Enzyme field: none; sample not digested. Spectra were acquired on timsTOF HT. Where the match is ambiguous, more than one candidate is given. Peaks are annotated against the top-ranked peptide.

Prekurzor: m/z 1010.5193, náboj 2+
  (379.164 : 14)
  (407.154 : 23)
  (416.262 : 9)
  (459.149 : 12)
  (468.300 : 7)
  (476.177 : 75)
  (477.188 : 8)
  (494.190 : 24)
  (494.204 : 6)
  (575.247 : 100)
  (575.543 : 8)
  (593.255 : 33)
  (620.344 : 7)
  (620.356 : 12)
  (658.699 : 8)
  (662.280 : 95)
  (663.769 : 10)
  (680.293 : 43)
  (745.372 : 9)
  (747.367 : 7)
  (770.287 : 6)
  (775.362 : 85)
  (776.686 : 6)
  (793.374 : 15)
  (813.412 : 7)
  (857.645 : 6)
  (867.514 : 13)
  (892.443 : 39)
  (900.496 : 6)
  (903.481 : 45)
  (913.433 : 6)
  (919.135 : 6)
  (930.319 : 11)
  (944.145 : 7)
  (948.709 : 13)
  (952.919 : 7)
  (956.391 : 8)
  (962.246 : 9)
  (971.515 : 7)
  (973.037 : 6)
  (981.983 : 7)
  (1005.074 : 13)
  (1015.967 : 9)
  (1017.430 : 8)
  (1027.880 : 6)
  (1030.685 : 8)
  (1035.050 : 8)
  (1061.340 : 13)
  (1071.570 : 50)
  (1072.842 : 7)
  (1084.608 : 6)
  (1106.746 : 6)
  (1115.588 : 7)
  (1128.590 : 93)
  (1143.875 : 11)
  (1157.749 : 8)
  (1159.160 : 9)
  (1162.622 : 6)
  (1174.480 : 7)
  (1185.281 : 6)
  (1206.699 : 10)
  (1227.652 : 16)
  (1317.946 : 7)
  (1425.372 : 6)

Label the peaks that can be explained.
416.26  y3
620.36  y5
903.48  y7
1071.57  y9
1128.59  y10
1227.65  y11
407.15  b3
494.19  b4
593.26  b5
680.29  b6
793.37  b7
892.44  b8
476.18  b4-H2O
575.25  b5-H2O
662.28  b6-H2O
775.36  b7-H2O
379.16  a3

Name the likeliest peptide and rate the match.
(ac)-SNYSVSLVGPAPWGFRLQ, probability 0.99

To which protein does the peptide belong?
PDZ and LIM domain protein 5 (Pdlim5, Q8CI51), residues 2 to 19.

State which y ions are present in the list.
y3, y5, y7, y9, y10 and y11.

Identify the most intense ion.
m/z 575.247, ion b5-H2O, the first 5 residues (SNYSV), charge 1+ after loss of water.

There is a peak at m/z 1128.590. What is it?
The peak at m/z 1128.590 is y10: the last 10 residues (GPAPWGFRLQ), charge 1+.